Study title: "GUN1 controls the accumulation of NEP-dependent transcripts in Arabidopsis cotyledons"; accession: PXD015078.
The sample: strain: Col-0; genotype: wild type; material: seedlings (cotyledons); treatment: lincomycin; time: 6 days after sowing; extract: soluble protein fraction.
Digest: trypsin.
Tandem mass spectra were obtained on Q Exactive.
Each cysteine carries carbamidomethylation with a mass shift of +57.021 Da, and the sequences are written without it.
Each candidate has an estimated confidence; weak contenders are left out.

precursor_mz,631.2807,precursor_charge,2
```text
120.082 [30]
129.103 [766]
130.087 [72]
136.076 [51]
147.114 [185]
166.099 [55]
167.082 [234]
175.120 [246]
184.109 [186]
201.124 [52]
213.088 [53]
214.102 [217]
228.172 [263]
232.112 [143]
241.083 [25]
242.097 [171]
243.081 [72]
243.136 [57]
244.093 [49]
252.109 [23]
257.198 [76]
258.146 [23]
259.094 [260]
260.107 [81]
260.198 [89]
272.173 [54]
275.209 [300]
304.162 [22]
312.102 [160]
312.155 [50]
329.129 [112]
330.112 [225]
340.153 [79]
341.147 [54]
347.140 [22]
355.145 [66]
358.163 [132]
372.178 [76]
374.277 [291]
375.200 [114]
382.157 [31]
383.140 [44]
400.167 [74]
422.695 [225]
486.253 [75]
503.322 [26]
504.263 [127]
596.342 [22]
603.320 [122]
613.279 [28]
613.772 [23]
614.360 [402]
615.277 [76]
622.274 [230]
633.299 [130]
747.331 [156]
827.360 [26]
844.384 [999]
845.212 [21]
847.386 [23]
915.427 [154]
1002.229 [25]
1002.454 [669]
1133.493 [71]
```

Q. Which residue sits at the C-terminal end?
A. R, that is, arginine.

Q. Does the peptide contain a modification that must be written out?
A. Modifications to report: none.

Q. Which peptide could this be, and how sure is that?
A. QMSAPDQEAER (99%)

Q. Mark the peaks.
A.
ion	m/z
y1	175.120
internal PD	213.088
a2	232.112
b2-H2O	242.097
b2-NH3	243.081
internal DQ	244.093
b2	260.107
y2	304.162
b3-H2O	329.129
b3-NH3	330.112
internal PDQ	341.147
b3	347.140
y3	375.200
b4-H2O	400.167
y7++	422.695
y5-NH3	615.277
precursor-H2O++	622.274
y6	747.331
y7-NH3	827.360
y7	844.384
y8	915.427
y9	1002.454
y10	1133.493

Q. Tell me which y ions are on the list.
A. y1, y2, y3, y6, y7, y8, y9 and y10.

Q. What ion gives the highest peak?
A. The annotation at m/z 844.384 is y7, which stands for the last 7 residues (PDQEAER), charge 1+.

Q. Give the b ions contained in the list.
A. b2 and b3.

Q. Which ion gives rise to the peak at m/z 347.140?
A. The m/z 347.140 peak is b3, meaning the first 3 residues (QMS), charge 1+.